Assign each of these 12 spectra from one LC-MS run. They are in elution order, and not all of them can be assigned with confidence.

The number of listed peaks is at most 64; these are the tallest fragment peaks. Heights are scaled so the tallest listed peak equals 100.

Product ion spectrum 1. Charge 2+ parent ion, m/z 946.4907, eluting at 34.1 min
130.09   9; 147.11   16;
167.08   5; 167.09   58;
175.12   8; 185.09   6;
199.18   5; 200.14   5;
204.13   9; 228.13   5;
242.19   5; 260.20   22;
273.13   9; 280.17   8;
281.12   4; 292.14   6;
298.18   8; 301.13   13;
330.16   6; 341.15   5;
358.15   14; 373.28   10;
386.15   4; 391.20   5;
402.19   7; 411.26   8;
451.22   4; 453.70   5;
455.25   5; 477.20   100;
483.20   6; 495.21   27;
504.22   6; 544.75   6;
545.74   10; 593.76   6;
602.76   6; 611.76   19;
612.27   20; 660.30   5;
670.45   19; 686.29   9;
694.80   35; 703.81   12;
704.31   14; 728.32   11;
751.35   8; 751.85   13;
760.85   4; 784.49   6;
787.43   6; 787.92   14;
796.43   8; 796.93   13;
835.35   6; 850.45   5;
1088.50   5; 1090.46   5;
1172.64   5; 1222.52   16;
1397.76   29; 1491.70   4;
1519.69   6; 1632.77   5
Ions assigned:
- 130.09: y1-NH3+
- 147.11: y1+
- 167.08: internal PS-H2O
- 185.09: internal PS
- 242.19: y2-H2O+
- 260.20: y2+
- 273.13: a2+
- 280.17: internal PSL-H2O
- 292.14: internal H(cam)P
- 298.18: internal PSL
- 301.13: b2+
- 330.16: internal YH(cam)-CO
- 341.15: internal PQD
- 358.15: internal YH(cam)
- 373.28: y3+
- 411.26: internal PSLL
- 477.20: b3-H2O+
- 495.21: b3+
- 504.22: b8++
- 545.74: b9-H2O++
- 602.76: b10-H2O++
- 611.76: b10++
- 612.27: b10++ isotope
- 660.30: b11++
- 670.45: y6+
- 694.80: b12-H2O++
- 703.81: b12++
- 704.31: b12++ isotope
- 751.35: b13-H2O++
- 751.85: b13-NH3++
- 784.49: y7+
- 787.43: y14-H2O++
- 787.92: y14-NH3++
- 796.43: y14++
- 796.93: y14++ isotope
- 835.35: b6+
- 1090.46: b9-H2O+
- 1172.64: y11+
- 1222.52: b10+
- 1397.76: y13+
- 1491.70: a13+
- 1519.69: b13+
- 1632.77: b14+
Peptide: HYH(cam)PQDATTNPSLLLK (prob. 0.60) / H(cam)YHPQDATTNPSLLLK (prob. 0.10)
The peaks do not settle the modification site.

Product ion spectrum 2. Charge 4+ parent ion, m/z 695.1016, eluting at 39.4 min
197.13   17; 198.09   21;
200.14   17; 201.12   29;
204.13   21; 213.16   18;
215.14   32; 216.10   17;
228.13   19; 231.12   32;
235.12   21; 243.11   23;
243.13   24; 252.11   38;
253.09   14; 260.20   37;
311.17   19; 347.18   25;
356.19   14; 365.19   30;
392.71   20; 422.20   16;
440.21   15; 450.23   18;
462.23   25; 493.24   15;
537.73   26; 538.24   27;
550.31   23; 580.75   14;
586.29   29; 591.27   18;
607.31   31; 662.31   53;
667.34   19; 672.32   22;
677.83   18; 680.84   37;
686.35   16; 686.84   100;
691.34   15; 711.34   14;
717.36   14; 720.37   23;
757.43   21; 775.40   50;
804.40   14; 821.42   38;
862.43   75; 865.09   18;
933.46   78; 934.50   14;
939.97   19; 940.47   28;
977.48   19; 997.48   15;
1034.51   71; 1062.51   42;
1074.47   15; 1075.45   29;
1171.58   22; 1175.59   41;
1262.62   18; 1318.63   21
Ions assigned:
- 260.20: y2+
- 440.21: y13+++
- 450.23: b7++
- 586.29: y12++
- 607.31: b10++
- 672.32: b11-NH3++
- 680.84: b11++
- 939.97: y18++
- 940.47: y18++ isotope
- 977.48: y10+
- 1034.51: y11+
- 1171.58: y12+
- 1318.63: y13+
Peptide: K(cm)HNLPHNSLNFVFHGGSGSTAQEIK (prob. 0.35)

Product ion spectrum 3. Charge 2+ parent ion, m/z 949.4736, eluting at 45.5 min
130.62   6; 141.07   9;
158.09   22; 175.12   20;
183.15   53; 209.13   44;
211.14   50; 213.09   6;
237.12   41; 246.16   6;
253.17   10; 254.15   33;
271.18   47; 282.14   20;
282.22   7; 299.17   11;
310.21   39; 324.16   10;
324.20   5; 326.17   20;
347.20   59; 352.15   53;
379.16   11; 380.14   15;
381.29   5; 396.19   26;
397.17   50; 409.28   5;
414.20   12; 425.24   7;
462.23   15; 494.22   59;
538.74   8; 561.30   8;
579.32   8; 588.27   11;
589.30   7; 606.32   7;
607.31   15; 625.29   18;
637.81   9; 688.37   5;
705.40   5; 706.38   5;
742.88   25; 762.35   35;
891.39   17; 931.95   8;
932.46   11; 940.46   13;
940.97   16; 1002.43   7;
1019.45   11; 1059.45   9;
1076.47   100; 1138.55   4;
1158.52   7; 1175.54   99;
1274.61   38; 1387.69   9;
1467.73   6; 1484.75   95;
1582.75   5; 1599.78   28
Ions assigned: nothing assigned
Peptide: none found

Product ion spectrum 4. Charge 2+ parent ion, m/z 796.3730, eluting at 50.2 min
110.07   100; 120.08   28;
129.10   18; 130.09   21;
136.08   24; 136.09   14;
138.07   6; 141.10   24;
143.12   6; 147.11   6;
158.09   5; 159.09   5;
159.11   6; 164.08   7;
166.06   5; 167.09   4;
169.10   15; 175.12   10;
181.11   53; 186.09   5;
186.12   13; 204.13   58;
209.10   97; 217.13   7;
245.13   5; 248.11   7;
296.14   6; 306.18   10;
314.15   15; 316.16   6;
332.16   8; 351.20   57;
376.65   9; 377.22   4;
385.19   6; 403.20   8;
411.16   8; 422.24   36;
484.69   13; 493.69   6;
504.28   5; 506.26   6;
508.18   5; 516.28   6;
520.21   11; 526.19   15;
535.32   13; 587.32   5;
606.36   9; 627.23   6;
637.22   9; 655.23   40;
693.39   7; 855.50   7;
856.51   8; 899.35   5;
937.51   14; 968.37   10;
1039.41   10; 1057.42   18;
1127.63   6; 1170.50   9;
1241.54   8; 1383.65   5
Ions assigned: nothing assigned
Peptide: unknown

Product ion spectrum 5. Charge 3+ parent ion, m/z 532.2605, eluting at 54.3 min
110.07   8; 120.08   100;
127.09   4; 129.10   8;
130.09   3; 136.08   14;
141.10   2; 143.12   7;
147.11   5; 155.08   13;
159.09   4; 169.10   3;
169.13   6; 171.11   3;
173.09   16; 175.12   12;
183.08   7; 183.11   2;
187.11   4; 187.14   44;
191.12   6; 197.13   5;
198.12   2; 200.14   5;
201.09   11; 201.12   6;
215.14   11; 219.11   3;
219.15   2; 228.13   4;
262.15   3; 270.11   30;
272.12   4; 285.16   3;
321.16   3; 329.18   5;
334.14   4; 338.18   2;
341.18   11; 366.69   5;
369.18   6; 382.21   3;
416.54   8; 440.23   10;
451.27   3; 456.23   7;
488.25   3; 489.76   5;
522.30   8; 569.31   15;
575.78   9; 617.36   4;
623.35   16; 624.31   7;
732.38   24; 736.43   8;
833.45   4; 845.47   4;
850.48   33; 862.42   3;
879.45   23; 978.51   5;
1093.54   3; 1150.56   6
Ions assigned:
- 110.07: H immonium
- 120.08: F immonium
- 127.09: internal PG-CO
- 136.08: Y immonium
- 155.08: internal PG
- 173.09: a2+
- 175.12: y1+
- 183.08: b2-H2O+
- 191.12: internal AF-CO
- 201.09: b2+
- 219.11: internal AF
- 262.15: y2+
- 270.11: internal PGD
- 272.12: internal GDV
- 285.16: y4++
- 366.69: y5++
- 369.18: internal PGDV
- 416.54: y10+++
- 440.23: y6++
- 456.23: y3+
- 489.76: y7++
- 569.31: y4+
- 575.78: y9++
- 624.31: y10++
- 732.38: y5+
- 862.42: y6-NH3+
- 879.45: y6+
- 978.51: y7+
- 1093.54: y8+
- 1150.56: y9+
Peptide: EAFPGDVFYLH(cam)SR (prob. 0.90)
Bond coverage: 11 of 12 | Protein: ATP synthase subunit alpha (atpA, P0ABB2) | Species: Escherichia coli

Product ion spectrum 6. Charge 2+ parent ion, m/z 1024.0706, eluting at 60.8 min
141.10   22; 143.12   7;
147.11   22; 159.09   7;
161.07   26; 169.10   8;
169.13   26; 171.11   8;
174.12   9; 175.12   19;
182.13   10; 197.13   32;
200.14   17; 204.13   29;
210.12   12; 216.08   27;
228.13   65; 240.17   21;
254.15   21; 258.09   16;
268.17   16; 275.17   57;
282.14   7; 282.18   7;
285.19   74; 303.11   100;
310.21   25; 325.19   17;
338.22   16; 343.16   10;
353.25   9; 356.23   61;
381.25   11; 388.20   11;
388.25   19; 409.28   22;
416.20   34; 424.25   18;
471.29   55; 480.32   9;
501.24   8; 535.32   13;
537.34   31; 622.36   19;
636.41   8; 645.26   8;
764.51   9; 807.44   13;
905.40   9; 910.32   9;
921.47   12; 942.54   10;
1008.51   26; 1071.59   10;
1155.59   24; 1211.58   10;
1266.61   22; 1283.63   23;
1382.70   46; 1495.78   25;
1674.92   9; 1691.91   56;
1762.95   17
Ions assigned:
- 141.10: internal AP-CO
- 147.11: y1+
- 169.10: internal AP
- 169.13: internal PV-CO
- 197.13: internal PV
- 200.14: internal KA
- 204.13: y2+
- 228.13: internal VQ
- 268.17: b2-NH3+
- 275.17: y3+
- 285.19: b2+
- 310.21: internal PVI
- 338.22: b3-H2O+
- 356.23: b3+
- 381.25: internal APVI
- 388.25: y4+
- 409.28: internal PVIV
- 535.32: y5+
- 537.34: internal PVIVQ
- 622.36: y6+
- 764.51: b7+
- 807.44: y9+
- 921.47: y10+
- 1008.51: y11+
- 1155.59: y12+
- 1266.61: y13-NH3+
- 1283.63: y13+
- 1382.70: y14+
- 1495.78: y15+
- 1691.91: y17+
- 1762.95: y18+
Peptide: (cam)-VKAPVIVQFSNGGASFIAGK (prob. 0.60) / VK(cam)APVIVQFSNGGASFIAGK (prob. 0.10)
The peaks do not settle the modification site.

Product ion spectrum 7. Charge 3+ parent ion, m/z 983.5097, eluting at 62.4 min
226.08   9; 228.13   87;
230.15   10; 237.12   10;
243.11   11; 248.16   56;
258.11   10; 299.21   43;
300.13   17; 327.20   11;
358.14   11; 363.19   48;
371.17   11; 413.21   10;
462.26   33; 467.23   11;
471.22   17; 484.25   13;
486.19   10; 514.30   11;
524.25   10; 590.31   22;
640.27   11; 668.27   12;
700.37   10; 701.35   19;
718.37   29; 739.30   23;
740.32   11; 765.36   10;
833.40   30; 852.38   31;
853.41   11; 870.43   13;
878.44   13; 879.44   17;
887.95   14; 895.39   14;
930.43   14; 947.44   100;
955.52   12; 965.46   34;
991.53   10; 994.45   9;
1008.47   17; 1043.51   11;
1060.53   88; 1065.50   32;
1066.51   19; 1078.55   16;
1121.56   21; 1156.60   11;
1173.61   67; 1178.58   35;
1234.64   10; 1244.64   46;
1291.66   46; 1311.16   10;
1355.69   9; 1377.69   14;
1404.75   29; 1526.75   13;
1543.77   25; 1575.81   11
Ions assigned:
- 228.13: b3+
- 230.15: y2-H2O+
- 243.11: internal NQ
- 248.16: y2+
- 258.11: internal GEA
- 299.21: a4+
- 300.13: internal GNQ
- 327.20: b4+
- 358.14: internal NDQ
- 363.19: y3+
- 371.17: internal GNQA
- 413.21: internal LGNQ
- 462.26: y4+
- 471.22: internal LNDQ
- 486.19: internal NDQQ
- 524.25: b12-H2O++
- 590.31: y5+
- 700.37: y6-H2O+
- 701.35: y6-NH3+
- 718.37: y6+
- 833.40: y7+
- 879.44: b19-NH3++
- 887.95: b19++
- 930.43: y8-NH3+
- 947.44: y8+
- 994.45: b11+
- 1043.51: y9-NH3+
- 1060.53: y9+
- 1065.50: b12+
- 1156.60: y10-NH3+
- 1173.61: y10+
- 1178.58: b13+
- 1234.64: b25-H2O++
- 1244.64: y11+
- 1291.66: b14+
- 1311.16: y25++
- 1355.69: y12-NH3+
- 1404.75: b15+
- 1526.75: y14-NH3+
- 1543.77: y14+
- 1575.81: b17+
Peptide: GLGVSGEAEGHALLLGNQALLNDQQVDTK at M+1 (prob. 0.99)
Bond coverage: 18 of 28 | Protein: Copper-exporting P-type ATPase (copA, Q8XD24) | Species: Escherichia coli

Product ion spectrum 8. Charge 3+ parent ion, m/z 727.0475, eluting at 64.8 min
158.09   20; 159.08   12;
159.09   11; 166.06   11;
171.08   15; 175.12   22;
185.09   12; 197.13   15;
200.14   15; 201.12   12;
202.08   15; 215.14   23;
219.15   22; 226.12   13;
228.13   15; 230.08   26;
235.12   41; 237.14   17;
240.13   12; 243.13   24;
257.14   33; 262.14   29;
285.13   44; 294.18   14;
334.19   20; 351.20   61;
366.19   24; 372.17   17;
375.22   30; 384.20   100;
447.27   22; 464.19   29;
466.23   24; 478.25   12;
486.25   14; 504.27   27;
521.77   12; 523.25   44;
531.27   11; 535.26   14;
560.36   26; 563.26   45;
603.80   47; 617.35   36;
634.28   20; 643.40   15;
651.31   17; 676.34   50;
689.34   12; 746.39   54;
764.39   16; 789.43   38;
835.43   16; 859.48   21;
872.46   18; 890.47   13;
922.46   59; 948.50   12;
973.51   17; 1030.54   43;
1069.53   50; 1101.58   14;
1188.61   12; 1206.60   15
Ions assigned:
- 202.08: a2+
- 230.08: b2+
- 262.14: y2+
- 334.19: internal PHV
- 372.17: internal ELE
- 375.22: y3+
- 447.27: internal PHVL
- 464.19: b4+
- 478.25: y8-H2O++
- 486.25: y4-H2O+
- 504.27: y4+
- 535.26: a5+
- 560.36: internal PHVLL
- 563.26: b5+
- 617.35: y5+
- 676.34: b6+
- 746.39: y6+
- 789.43: b7+
- 859.48: y7+
- 872.46: b8-H2O+
- 890.47: b8+
- 973.51: y8+
- 1030.54: y9+
- 1101.58: y10+
- 1188.61: y11+
- 1206.60: b12+
Peptide: (cam)-GDPHVLLTTSAGNIELELDK (prob. 0.60) / GD(cam)PHVLLTTSAGNIELELDK (prob. 0.05) / GDPH(cam)VLLTTSAGNIELELDK (prob. 0.05)
The peaks do not settle the modification site.

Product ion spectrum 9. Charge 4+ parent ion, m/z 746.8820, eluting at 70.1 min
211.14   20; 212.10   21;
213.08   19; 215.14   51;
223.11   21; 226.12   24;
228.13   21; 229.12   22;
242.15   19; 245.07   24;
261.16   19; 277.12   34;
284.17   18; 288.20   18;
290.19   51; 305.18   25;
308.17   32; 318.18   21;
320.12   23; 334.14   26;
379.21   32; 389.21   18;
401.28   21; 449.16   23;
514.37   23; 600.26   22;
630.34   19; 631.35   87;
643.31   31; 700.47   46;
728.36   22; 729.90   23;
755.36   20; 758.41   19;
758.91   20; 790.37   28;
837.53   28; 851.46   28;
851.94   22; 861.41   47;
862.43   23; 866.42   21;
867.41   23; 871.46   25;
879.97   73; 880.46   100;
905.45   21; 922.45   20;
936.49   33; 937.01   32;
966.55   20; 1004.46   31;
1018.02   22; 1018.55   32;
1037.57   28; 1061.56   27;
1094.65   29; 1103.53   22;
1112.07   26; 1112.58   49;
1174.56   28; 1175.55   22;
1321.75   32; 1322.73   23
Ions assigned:
- 215.14: b2+
- 228.13: internal IGG
- 288.20: y2+
- 320.12: internal N(deam)GF
- 334.14: internal GFE
- 401.28: y3+
- 449.16: internal N(deam)GFE
- 514.37: y4+
- 700.47: y6+
- 729.90: y12++
- 758.41: y13++
- 758.91: y13++ isotope
- 837.53: y7+
- 851.46: y15++
- 871.46: y16-NH3++
- 879.97: y16++
- 880.46: y16++ isotope
- 936.49: y17++
- 966.55: y8+
- 1018.02: y18++
- 1061.56: y19++
- 1094.65: y9+
- 1103.53: y20-NH3++
- 1112.07: y20++
- 1321.75: y11+
Peptide: LTN(deam)GFEVTSYIGGEGHNLQEHSVILIR (prob. 0.55) / LTNGFEVTSYIGGEGHN(deam)LQEHSVILIR (prob. 0.35)
The peaks do not settle the modification site.
Protein: Small ribosomal subunit protein uS12 (rpsL, P0A7S5) | Species: Escherichia coli

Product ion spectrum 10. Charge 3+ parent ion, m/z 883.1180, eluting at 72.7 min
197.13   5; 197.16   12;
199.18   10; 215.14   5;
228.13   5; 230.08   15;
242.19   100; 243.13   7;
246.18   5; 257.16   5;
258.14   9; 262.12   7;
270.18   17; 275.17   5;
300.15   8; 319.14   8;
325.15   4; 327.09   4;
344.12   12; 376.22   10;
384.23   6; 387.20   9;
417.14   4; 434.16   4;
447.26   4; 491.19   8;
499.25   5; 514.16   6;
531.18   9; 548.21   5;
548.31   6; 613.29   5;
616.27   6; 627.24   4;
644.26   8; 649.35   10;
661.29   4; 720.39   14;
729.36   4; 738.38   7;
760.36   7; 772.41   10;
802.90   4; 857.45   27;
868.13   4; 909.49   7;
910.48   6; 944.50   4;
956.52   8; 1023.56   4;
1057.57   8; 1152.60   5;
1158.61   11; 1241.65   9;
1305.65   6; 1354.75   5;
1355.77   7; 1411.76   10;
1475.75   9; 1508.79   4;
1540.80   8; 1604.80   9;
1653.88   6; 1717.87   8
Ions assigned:
- 215.14: internal IE-CO
- 228.13: internal IN
- 230.08: internal ND
- 242.19: a2+
- 243.13: internal IE
- 257.16: y2-H2O+
- 258.14: y2-NH3+
- 262.12: internal NF
- 270.18: b2+
- 275.17: y2+
- 300.15: internal IEG
- 319.14: internal NFG
- 344.12: internal NDN
- 376.22: y3+
- 384.23: b3+
- 434.16: internal DNFG
- 447.26: y4+
- 491.19: internal NDNF
- 499.25: b4+
- 548.31: y5+
- 613.29: b5+
- 649.35: y6+
- 720.39: y7+
- 738.38: y14++
- 760.36: b6+
- 802.90: y15++
- 857.45: y8+
- 944.50: y18++
- 956.52: y9+
- 1057.57: y10+
- 1158.61: y11+
- 1241.65: y12-CH4SO+
- 1305.65: y12+
- 1411.76: y14-CH4SO+
- 1475.75: y14+
- 1540.80: y15-CH4SO+
- 1604.80: y15+
- 1653.88: y16-CH4SO+
- 1717.87: y16+
Peptide: (cam)-VINDNFGIIEGLM(ox)TTVHATTATQK (prob. 0.70)

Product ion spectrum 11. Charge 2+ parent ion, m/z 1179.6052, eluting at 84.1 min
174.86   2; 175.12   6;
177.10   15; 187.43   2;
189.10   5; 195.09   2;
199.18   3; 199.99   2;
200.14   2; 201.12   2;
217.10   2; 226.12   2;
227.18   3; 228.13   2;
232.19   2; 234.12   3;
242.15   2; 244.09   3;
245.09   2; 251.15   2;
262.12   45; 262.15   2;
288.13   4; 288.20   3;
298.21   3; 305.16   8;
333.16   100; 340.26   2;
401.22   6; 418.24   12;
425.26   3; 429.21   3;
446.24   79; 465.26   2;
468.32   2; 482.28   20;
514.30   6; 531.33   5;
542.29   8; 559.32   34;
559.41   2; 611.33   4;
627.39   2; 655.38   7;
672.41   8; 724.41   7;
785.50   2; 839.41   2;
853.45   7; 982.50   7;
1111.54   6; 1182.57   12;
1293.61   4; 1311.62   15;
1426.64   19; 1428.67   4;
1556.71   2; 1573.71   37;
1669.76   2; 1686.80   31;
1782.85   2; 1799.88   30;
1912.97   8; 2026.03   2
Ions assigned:
- 175.12: y1+
- 177.10: a1+
- 195.09: internal GH
- 199.18: internal LI-CO
- 227.18: internal LI
- 234.12: a2+
- 242.15: internal GAL
- 251.15: internal HL
- 262.12: b2+
- 288.20: y2+
- 298.21: internal ALI
- 305.16: a3+
- 333.16: b3+
- 340.26: internal LIL
- 418.24: a4+
- 425.26: y3+
- 446.24: b4+
- 465.26: y4-NH3+
- 482.28: y4+
- 531.33: a5+
- 559.32: b5+
- 611.33: y5+
- 672.41: b6+
- 724.41: y6+
- 853.45: y7+
- 982.50: y8+
- 1111.54: y9+
- 1182.57: y10+
- 1293.61: y11-H2O+
- 1311.62: y11+
- 1426.64: y12+
- 1573.71: y13+
- 1669.76: y14-NH3+
- 1686.80: y14+
- 1782.85: y15-NH3+
- 1799.88: y15+
- 1912.97: y16+
- 2026.03: y17+
Peptide: (cam)-FGALILLFDEAEEELEGHLR (prob. 0.70)

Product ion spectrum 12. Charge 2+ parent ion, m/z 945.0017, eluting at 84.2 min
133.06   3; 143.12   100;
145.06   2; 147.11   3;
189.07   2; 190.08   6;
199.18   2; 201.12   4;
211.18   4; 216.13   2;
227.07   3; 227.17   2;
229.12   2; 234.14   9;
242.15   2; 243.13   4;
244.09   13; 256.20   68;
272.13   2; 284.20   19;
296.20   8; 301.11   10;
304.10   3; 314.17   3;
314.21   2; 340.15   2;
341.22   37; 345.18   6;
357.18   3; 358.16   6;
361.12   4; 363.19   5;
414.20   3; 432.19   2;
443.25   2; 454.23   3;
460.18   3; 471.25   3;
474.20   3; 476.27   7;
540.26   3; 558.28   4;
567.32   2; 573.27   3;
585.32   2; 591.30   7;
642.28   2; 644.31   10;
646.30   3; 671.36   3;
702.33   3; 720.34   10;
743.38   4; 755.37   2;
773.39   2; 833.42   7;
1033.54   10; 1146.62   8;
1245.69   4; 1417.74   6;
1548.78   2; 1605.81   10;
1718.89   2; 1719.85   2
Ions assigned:
- 143.12: a1+
- 147.11: y1+
- 189.07: internal GM
- 199.18: internal LI-CO
- 201.12: internal LS
- 216.13: y2-H2O+
- 227.17: internal LI
- 229.12: internal DI
- 234.14: y2+
- 243.13: internal IE
- 256.20: a2+
- 284.20: b2+
- 296.20: internal LSL-H2O
- 304.10: internal MGD
- 314.21: internal LSL
- 340.15: internal IED-H2O
- 341.22: b3+
- 345.18: y3-H2O+
- 358.16: internal IED
- 361.12: internal GMGD
- 363.19: y3+
- 476.27: y4+
- 591.30: y5+
- 644.31: b6+
- 702.33: y6-H2O+
- 720.34: y6+
- 743.38: b7+
- 833.42: y7+
- 1033.54: y9+
- 1146.62: y10+
- 1245.69: y11+
- 1417.74: y13+
- 1548.78: y14+
- 1605.81: y15+
- 1718.89: y16+
Peptide: (cam)-ILGMGDVLSLIEDIESK (prob. 0.90)
Bond coverage: 14 of 16 | Protein: Signal recognition particle protein (ffh, P0AGD9) | Species: Escherichia coli

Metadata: Source organism: Escherichia coli. Digestion was done with trypsin. Instrument used: Q Exactive. Fragmentation used: HCD.